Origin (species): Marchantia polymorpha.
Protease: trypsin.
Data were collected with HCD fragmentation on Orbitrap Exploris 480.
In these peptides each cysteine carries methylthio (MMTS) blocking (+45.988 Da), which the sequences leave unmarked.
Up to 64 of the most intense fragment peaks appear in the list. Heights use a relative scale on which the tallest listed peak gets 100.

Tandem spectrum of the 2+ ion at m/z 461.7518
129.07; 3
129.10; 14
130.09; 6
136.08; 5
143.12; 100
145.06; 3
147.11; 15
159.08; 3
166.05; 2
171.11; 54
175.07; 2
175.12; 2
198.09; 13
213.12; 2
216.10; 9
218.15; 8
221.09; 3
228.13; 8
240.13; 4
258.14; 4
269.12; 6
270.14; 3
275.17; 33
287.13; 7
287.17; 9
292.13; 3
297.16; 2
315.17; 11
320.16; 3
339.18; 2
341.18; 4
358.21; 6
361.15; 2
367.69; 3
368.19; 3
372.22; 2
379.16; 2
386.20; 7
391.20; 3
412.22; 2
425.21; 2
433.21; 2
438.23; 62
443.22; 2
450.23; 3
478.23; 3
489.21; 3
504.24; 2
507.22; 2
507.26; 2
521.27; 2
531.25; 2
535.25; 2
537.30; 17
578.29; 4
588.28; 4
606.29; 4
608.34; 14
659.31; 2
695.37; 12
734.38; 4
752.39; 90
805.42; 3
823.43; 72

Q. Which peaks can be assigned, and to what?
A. y1+ = 147.11; y2+ = 218.15; y3+ = 275.17; y4+ = 438.23; y5+ = 537.30; y6+ = 608.34; y7+ = 695.37; y8+ = 752.39; y9+ = 823.43; y9++ = 412.22; b2+ = 171.11; b3+ = 228.13; b4+ = 315.17; b5+ = 386.20; y1-H2O+ = 129.10; y1-NH3+ = 130.09; y3-NH3+ = 258.14; y7-H2O++ = 339.18; y8-H2O+ = 734.38; y8-H2O++ = 367.69; y9-H2O+ = 805.42; b4-H2O+ = 297.16; b5-H2O+ = 368.19; a2+ = 143.12; a4+ = 287.17; a5+ = 358.21; int(AG) = 129.07; int(GS) = 145.06; int(SA) = 159.08; int(AGS-H2O) = 198.09; int(AGS) = 216.10; int(YG) = 221.09; int(AGSA) = 287.13; int(YGA) = 292.13; int(VYG) = 320.16; int(AVYG) = 391.20; immonium Y = 136.08

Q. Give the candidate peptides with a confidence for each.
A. VAGSAVYGAK - very strong

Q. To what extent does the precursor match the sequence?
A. Compared with the calculated m/z (461.7533), the error amounts to -3.2 ppm.

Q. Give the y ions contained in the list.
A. y1, y2, y3, y4, y5, y6, y7, y8 and y9.

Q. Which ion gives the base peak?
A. Assignment for m/z 143.12: a2+, i.e. the first 2 residues (VA), charge 1+, minus CO.

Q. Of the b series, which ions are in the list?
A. b2, b3, b4 and b5.